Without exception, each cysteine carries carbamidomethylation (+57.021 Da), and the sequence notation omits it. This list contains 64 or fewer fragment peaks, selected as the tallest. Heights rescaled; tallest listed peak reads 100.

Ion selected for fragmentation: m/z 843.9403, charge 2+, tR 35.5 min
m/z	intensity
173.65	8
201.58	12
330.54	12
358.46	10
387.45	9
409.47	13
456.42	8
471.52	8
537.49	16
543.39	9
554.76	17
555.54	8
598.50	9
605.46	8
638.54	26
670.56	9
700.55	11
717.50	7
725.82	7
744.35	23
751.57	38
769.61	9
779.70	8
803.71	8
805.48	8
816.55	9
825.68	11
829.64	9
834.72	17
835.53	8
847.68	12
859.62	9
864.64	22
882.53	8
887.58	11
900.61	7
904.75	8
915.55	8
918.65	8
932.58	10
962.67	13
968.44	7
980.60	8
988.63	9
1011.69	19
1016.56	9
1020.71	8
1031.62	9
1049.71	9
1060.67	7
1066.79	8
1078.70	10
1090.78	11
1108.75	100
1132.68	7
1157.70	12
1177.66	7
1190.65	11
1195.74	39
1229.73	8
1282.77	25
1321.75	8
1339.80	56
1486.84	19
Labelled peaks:
m/z 409.47: y3 +FDK
m/z 537.49: y4 +K
m/z 638.54: y5 +T
m/z 751.57: y6 +L
m/z 864.64: y7 +I
m/z 1011.69: y8 +F
m/z 1108.75: y9 +P
m/z 1195.74: y10 +S
m/z 598.50: y10^2
m/z 1282.77: y11 +S
m/z 1339.80: y12 +G
m/z 670.56: y12^2
m/z 1486.84: y13 +F
m/z 744.35: y13^2
m/z 779.70: y14^2 +A
m/z 1049.71: b10
m/z 847.68: y7-NH3
m/z 1090.78: y9-H2O
m/z 1177.66: y10-H2O
m/z 1321.75: y12-H2O
m/z 805.48: b8-H2O
m/z 1031.62: b10-H2O
m/z 1132.68: b11-H2O
ID: EAFGSSPFILTKFDK
P(correct): 99%
Chemical formula: C80H119N17O23
Theoretical neutral mass: 1685.8665 Da
Mass error: -0.3 ppm
Explained intensity: 56%
Stretches of unproven order: F13-K15

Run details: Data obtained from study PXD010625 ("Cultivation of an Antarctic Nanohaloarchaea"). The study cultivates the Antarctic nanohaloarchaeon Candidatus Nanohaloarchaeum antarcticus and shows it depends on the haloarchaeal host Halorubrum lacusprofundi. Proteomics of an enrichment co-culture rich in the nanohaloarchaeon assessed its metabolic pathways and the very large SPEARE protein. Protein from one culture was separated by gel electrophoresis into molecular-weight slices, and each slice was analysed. Sample conditions: run type: fraction series; organism: Candidatus Nanohaloarchaeum antarcticus with Halorubrum lacusprofundi (enrichment co-culture); material: cells (whole cell protein extract); extract: SDS-PAGE gel slice, in-gel trypsin digest; fraction: gel slice below 52 kDa. Digestion was done with trypsin. Instrument used: Orbitrap Fusion Lumos. MS2 resolution: low (0.5 m/z tolerance).